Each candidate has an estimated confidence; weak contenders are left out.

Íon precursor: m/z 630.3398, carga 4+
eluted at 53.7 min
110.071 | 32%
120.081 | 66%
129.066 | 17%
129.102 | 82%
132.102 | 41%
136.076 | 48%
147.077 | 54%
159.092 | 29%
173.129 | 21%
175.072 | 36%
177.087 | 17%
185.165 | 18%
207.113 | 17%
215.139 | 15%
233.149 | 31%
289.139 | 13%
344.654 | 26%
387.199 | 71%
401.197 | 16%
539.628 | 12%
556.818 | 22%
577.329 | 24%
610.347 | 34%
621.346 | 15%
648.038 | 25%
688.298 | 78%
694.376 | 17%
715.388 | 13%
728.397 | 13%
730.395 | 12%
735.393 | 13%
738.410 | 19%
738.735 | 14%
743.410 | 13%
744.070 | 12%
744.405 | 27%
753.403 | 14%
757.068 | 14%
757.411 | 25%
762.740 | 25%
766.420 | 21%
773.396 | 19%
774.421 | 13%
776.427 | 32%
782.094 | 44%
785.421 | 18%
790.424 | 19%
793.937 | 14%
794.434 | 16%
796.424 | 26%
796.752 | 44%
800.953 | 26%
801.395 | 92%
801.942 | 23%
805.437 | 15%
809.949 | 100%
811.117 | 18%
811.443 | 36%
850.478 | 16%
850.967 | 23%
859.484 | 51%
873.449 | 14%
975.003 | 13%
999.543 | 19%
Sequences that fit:
1. SSDNRQIVSGSRDKTIKLWNTL (0.90)
Modifications: none
Precursor mass error: +0.1 ppm
Bonds covered: 7 of 21
From protein: Small ribosomal subunit protein RACK1 (RACK1, P63244)
Residues: 114-135
Organism: Homo sapiens
Residues whose order the peaks leave open: D3-Q6, S9-N20
Annotation:
y1	132.10
y2	233.15
y14²⁺	809.95
y15²⁺	859.48
y20³⁺	782.09
y21³⁺	811.12
b2	175.07
b6	688.30
b6²⁺	344.65
b7	801.40
b7²⁺	401.20
b20³⁺	762.74
b21³⁺	796.42
y2-H2O	215.14
y14-H2O²⁺	800.95
y15-H2O²⁺	850.48
y15-NH3²⁺	850.97
a2	147.08
immonium W	159.09
b21³⁺ M+1	796.75

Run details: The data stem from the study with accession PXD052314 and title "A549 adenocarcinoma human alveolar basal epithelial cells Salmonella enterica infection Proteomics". Organisms in this study: Escherichia coli and Homo sapiens. Sample conditions: strain: A549; material: cells. The peptides were not produced by a protease digestion step. Spectra from Orbitrap Exploris 480, fragmentation method HCD.